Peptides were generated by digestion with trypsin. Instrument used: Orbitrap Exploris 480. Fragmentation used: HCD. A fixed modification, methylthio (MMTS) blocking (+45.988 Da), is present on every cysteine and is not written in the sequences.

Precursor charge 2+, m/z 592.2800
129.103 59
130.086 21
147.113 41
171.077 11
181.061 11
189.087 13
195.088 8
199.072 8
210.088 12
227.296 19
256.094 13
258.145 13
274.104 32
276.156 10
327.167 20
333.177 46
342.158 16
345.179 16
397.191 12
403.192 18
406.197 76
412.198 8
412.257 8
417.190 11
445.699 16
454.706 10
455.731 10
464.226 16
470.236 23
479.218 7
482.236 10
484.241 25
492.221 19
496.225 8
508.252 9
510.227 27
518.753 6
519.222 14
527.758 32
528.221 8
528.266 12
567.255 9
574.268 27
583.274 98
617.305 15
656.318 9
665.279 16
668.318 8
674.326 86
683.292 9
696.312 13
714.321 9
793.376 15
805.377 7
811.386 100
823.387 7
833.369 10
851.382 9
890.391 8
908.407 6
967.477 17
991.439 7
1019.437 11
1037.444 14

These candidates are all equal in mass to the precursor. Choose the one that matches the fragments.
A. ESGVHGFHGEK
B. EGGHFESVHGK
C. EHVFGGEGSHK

Selected: A, ESGVHGFHGEK.

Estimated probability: 99%
Assignments: y1-H2O 129.103, y1-NH3 130.086, y1 147.113, a2 189.087, int HG 195.088, b2-H2O 199.072, b3-H2O 256.094, y2-H2O 258.145, b3 274.104, y2 276.156, y3 333.177, int HGF 342.158, y7-H2O^2 397.191, y7^2 406.197, b8-H2O^2 417.190, b9-H2O^2 445.699, b9^2 454.706, y8^2 455.731, y4 470.236, int HGFH 479.218, a5 482.236, y9^2 484.241, b5-H2O 492.221, b5 510.227, y10-H2O^2 518.753, b10^2 519.222, y10^2 527.758, b6 567.255, parent-H2O^2 583.274, y5 617.305, y6-H2O 656.318, y6 674.326, b7-H2O 696.312, b7 714.321, y7-H2O 793.376, y7 811.386, a8 823.387, b8-H2O 833.369, b8 851.382, b9-H2O 890.391, b9 908.407, y9 967.477, b10-H2O 1019.437, b10 1037.444